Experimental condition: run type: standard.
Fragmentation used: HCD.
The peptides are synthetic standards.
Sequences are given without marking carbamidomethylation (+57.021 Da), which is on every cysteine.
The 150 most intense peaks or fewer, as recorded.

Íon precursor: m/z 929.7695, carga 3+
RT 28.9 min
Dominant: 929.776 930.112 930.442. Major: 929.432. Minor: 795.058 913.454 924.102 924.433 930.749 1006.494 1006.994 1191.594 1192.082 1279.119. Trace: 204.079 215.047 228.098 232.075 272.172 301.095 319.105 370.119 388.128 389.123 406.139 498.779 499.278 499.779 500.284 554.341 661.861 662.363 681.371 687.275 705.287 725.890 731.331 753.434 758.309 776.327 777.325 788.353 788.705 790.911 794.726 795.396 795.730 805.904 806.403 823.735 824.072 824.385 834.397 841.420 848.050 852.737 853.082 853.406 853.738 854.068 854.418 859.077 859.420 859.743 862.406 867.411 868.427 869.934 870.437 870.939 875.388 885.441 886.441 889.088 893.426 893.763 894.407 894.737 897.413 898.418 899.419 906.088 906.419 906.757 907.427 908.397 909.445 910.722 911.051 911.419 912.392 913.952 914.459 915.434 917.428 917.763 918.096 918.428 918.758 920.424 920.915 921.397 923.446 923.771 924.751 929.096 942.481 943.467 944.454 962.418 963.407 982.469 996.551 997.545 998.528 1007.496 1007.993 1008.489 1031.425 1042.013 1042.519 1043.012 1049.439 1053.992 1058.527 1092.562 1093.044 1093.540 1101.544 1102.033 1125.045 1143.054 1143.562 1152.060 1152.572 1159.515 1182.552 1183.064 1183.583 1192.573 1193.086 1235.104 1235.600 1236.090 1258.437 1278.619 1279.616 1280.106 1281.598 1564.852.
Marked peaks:
mz,ion
272.172,y2+
554.341,y5+
753.434,y7+
996.551,y10+
498.779,y10++
661.861,y14++
725.890,y16++
805.904,y17++
841.420,y18++
869.934,y19++
913.454,y20++
1006.494,y21++
1042.013,y22++
1143.054,y24++
1191.594,y25++
1235.104,y26++
823.735,y26+++
1278.619,y27++
906.088,y28+++
232.075,b2+
319.105,b3+
406.139,b4+
705.287,b7+
776.327,b8+
962.418,b9+
1049.439,b10+
1183.064,y25-NH3++
301.095,b3-H2O+
388.128,b4-H2O+
687.275,b7-H2O+
758.309,b8-H2O+
1031.425,b10-H2O+
204.079,a2+
923.771,precursor-H2O+++
662.363,y14++ iso1
777.325,b8+ iso1
806.403,y17++ iso1
824.072,y26+++ iso1
870.437,y19++ iso1
870.939,y19++ iso2
906.419,y28+++ iso1
906.757,y28+++ iso2
913.952,y20++ iso1
914.459,y20++ iso2
924.102,precursor-H2O+++ iso1
924.433,precursor-H2O+++ iso2
1006.994,y21++ iso1
1007.496,y21++ iso2
1007.993,y21++ iso3
1042.519,y22++ iso1
1043.012,y22++ iso2
1143.562,y24++ iso1
1235.600,y26++ iso1
1236.090,y26++ iso2
1279.119,y27++ iso1
1279.616,y27++ iso2
Interpretation: ACSSPTTAWSGACGAGPTAATAAQPGKPR, 0.99
Molecular formula: C115H183N37O40S2
Mass error: +0.1 ppm
Explained intensity: 24%
Bonds covered: 17 of 28
Precursor neutral mass: 2786.287 Da